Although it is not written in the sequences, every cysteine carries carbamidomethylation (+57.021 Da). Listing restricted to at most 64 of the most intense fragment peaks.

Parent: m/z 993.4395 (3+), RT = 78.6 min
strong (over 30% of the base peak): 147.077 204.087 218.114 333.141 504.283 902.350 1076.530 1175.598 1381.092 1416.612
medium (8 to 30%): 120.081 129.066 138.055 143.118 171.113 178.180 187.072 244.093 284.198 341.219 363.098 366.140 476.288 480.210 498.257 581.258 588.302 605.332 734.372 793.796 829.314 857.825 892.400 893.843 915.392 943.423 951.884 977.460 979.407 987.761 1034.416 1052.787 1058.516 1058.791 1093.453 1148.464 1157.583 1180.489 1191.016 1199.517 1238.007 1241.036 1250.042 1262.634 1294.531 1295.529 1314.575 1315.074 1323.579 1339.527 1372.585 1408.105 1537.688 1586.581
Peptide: GILGYTEDQVVSCDFNSNSHSSTFDAGA
ID confidence: almost certain, 99%
Modified residues: only the fixed ones
Error: +9.9 ppm
Share of listed intensity explained: 82%
Measured neutral mass: 2977.297 Da
Peak labels: 120.08 = immonium F | 129.07 = y2-18 | 143.12 = a2 | 147.08 = y2 | 171.11 = b2 | 187.07 = int(DA) | 218.11 = y3 | 244.09 = int(DQ) | 284.20 = b3 | 333.14 = y4 | 341.22 = b4 | 363.10 = int(SCD) | 476.29 = a5 | 480.21 = y5 | 504.28 = b5 | 581.26 = y6 | 605.33 = b6 | 734.37 = b7 | 893.84 = y17-17^2 | 902.35 = y17^2 | 951.88 = y18^2 | 977.46 = b9 | 979.41 = y10 | 987.76 = p-17^3 | 1058.52 = b10-18 | 1076.53 = b10 | 1093.45 = y11 | 1157.58 = b11-18 | 1175.60 = b11 | 1180.49 = y12 | 1191.02 = b22-17^2 | 1199.52 = b22^2 | 1238.01 = y23^2 | 1241.04 = b23-18^2 | 1250.04 = b23^2 | 1262.63 = b12 | 1294.53 = y13 | 1295.53 = y13 M+1 | 1314.58 = b24-18^2 | 1315.07 = b24-17^2 | 1323.58 = b24^2 | 1339.53 = y25-17^2 | 1372.59 = b25-17^2 | 1381.09 = b25^2 | 1408.11 = b26-17^2 | 1416.61 = b26^2 | 1537.69 = b14

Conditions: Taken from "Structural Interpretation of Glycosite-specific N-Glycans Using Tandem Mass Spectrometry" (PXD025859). Recorded for this sample: organism: Mus musculus; material: brain; treatment: sialidase. Protease for the digest: trypsin. The spectra come from Orbitrap Fusion Lumos, and fragmentation was by HCD.